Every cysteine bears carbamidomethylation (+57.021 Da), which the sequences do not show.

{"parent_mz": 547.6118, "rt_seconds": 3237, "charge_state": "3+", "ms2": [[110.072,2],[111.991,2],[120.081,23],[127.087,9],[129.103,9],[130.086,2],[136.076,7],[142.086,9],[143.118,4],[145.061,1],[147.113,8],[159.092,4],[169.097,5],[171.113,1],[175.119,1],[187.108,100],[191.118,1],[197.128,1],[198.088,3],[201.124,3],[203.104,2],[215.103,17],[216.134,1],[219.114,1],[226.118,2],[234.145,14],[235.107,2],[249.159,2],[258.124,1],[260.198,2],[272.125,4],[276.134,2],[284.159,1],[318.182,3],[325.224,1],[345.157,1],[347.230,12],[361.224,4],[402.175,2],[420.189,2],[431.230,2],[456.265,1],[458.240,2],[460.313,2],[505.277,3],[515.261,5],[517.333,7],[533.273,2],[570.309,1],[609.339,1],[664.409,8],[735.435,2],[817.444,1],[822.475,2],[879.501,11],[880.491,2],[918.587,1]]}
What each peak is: 147.11: y(1) +K; 260.20: y(2) +L; 609.34: y(4) +WY; 325.22: b(3) +KPV; 456.27: b(4) +M; 570.31: b(6) +GG; 129.10: y(1)-H2O; 130.09: y(1)-NH3; 120.08: imm(F); 136.08: imm(Y); 159.09: imm(W)
Shortlist:
#1 KPVMGGEDFAWYLK (90%)
Modifications: none; Chemical formula: C78H113N17O20S; Precursor mass error: +4.1 ppm; Share of listed intensity explained: 18%; Observed mass: 1639.814 Da
Probable co-eluting peptide: DVGSAFGILSK (2+), giving 215.10: b(2); 234.15: y(2); 272.13: b(3); 347.23: y(3); 460.31: y(4); 517.33: y(5); 664.41: y(6); 822.48: y(8); 879.50: y(9)

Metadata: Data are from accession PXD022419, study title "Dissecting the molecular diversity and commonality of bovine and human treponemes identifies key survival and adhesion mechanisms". The sample: organism: Treponema pedis; material: cell pellet. Digestion of the proteins employed trypsin. Recorded on Q Exactive.